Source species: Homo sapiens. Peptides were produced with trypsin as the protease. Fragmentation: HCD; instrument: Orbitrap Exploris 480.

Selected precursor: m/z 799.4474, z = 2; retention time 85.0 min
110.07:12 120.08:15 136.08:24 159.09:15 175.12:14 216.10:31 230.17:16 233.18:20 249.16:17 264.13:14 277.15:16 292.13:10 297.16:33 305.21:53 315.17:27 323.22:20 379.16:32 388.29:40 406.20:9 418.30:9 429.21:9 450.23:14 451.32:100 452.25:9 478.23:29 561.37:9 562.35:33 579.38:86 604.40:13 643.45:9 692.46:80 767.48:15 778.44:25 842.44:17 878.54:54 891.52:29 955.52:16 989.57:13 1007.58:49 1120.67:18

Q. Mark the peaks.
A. 136.08 = immonium Y; 159.09 = immonium W; 216.10 = internal SQ; 249.16 = internal YI-CO; 264.13 = internal QY-CO; 277.15 = internal YI; 292.13 = internal QY; 297.16 = b(3)-H2O; 305.21 = cleaved tag; 315.17 = b(3); 379.16 = internal SQY; 406.20 = internal YIE; 429.21 = internal IEW; 450.23 = a(4); 451.32 = y(1); 478.23 = b(4); 561.37 = y(2)-H2O; 562.35 = y(2)-NH3; 579.38 = y(2); 692.46 = y(3); 878.54 = y(4); 989.57 = y(5)-H2O; 1007.58 = y(5); 1120.67 = y(6)

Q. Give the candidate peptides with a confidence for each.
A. VSQYIEWLQK[+304.2071]
Estimated confidence: 0.99

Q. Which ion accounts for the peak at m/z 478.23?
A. The identity of the m/z 478.23 peak is b(4): the first 4 residues (VSQY), charge 1+.

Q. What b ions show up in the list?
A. b3 and b4.

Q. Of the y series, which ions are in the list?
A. y1, y2, y3, y4, y5 and y6.